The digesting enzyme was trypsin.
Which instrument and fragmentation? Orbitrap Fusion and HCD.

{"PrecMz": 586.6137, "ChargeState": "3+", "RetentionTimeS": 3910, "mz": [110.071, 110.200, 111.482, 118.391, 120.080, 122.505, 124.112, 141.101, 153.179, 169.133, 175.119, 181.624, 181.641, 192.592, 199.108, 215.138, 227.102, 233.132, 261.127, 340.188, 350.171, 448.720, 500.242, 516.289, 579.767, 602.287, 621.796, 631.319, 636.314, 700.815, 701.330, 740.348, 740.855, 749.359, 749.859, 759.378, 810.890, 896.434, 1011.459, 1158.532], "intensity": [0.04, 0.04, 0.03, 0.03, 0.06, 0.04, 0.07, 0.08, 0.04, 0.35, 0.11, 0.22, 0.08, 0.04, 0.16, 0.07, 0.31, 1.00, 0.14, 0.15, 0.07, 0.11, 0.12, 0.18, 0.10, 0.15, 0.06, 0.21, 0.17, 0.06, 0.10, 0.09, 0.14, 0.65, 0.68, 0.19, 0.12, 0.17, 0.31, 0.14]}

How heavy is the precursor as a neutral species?
Multiplying (m/z − 1.00728) by 3 gives a neutral mass of 1756.819 Da.

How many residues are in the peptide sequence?
14 residues long.

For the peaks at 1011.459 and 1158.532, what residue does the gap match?
Between the peaks lies a gap of 147.073, matching phenylalanine (F), for which the residue mass is 147.068.

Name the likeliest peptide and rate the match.
1. M[+15.9949]LPELFDHQDQNVR [99%]

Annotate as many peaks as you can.
175.119 -> y1 | 516.289 -> y4 | 631.319 -> y5 | 759.378 -> y6 | 896.434 -> y7 | 448.720 -> y7++ | 1011.459 -> y8 | 1158.532 -> y9 | 579.767 -> y9++ | 636.314 -> y10++ | 749.359 -> y12++ | 261.127 -> b2 | 500.242 -> b8++ | 740.348 -> y12-H2O++ | 740.855 -> y12-NH3++ | 233.132 -> a2 | 199.108 -> int(PE-CO) | 227.102 -> int(PE) | 340.188 -> int(LPE) | 602.287 -> int(PELFD) | 110.071 -> imm H | 120.080 -> imm F | 749.859 -> y12++ 13C